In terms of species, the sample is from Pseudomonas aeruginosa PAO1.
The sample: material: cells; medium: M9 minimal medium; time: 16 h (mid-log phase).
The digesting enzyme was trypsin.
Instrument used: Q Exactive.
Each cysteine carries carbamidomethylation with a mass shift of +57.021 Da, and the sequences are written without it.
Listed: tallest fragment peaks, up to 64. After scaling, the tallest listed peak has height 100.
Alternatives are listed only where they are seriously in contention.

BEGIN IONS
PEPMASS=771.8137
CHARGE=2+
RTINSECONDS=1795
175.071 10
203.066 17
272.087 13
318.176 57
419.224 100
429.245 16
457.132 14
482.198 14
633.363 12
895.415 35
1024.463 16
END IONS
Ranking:
* DSSDNEDM[Oxidation]TITGGGK 0.90
Molecular formula: C58H95N17O30S | Calculated mass: 1541.6151 Da | Precursor error: -1.5 ppm | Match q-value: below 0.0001 | Neutral mass: 1541.613 Da | Residues whose order the peaks leave open: D1-S2, S3-N5, D7-M8, T9-I10, G12-K15
Marked peaks: 175.071 a2, 203.066 b2, 272.087 b3-H2O, 318.176 y4, 419.224 y5, 633.363 y7, 895.415 y9, 1024.463 y10